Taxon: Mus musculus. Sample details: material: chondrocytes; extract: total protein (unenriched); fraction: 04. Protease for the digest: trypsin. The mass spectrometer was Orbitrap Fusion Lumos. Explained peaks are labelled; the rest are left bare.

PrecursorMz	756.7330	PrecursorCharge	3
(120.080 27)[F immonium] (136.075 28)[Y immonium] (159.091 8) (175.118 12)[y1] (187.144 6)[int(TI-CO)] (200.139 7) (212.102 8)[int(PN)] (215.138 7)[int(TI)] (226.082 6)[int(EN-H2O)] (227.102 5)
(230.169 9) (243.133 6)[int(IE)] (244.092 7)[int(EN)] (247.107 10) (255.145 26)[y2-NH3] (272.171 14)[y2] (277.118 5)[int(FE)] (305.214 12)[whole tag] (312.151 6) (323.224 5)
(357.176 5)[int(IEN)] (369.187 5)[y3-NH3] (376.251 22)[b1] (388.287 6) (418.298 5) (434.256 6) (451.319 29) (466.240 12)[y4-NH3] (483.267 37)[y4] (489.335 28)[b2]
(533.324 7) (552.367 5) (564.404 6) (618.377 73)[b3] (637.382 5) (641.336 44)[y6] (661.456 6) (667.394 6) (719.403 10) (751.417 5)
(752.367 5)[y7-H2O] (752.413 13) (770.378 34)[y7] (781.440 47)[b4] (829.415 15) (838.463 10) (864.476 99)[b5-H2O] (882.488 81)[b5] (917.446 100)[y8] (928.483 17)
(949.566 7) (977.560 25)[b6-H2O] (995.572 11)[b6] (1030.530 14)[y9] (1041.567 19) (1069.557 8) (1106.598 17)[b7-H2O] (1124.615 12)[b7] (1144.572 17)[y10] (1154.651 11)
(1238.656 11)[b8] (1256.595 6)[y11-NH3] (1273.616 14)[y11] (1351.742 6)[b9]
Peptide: (tmtpro)-AIEYTIENIFESAPNPR - 0.99
PTMs: a TMTpro tag on the N-terminus; Formula: C96[13C]7H159N23[15N]2O32; Monoisotopic mass: 2267.1759 Da; Matched intensity: 78%; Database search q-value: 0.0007; Taxon: Mus musculus; Precursor neutral mass: 2267.177 Da